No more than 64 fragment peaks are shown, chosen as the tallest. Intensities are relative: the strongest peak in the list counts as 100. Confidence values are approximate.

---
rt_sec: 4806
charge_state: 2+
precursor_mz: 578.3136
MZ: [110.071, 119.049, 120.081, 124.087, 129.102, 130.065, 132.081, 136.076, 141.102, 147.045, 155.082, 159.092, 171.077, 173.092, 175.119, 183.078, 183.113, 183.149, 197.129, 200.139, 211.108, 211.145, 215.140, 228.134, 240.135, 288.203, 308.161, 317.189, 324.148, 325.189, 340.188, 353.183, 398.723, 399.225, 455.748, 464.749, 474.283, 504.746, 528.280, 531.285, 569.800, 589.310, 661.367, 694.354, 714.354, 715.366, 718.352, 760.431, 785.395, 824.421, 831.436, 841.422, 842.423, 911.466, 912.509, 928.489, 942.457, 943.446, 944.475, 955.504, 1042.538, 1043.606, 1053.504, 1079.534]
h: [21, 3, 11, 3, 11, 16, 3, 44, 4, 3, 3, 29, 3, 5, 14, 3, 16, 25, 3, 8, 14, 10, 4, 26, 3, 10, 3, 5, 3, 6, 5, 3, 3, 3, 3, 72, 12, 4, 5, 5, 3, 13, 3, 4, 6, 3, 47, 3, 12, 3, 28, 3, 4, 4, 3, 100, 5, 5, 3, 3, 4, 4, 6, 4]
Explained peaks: y1+ +R 175.119, y2+ +L 288.203, y3+ +W 474.283, y4+ +D 589.310, y5+ +E 718.352, y6+ +L 831.436, y7+ +P 928.489, y7++ 464.749, y8+ +N 1042.538, b2+ +LN 228.134, b3+ +P 325.189, y7-NH3+ 911.466, y7-H2O++ 455.748, b2-NH3+ 211.108, b3-NH3+ 308.161, a2+ 200.139, precursor-NH3++ 569.800, PL-CO internal 183.149, PL internal 211.145, PLE internal 340.188, imm. W 159.092
Putative IDs:
1. LNPLEDWLR (prob. 99%)
Chemical formula: C53H82N14O15
Error: +3.7 ppm
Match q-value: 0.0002
From protein: Valine--tRNA ligase (Vars1, Q9Z1Q9)
Protein positions: 139-147
Protein's organism: Mus musculus
Precursor neutral mass: 1154.613 Da
Residues the ladder does not order: none

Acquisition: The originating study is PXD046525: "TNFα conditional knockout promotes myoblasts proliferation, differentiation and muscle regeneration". Source species: Mus musculus. Experimental condition: material: primary myoblasts; genotype: floxed control (Tnf flox); time: 2 days differentiation; extract: cytoplasmic protein fraction. For digestion, trypsin was used. The measurements used Orbitrap Exploris 480 as the mass spectrometer and HCD for fragmentation.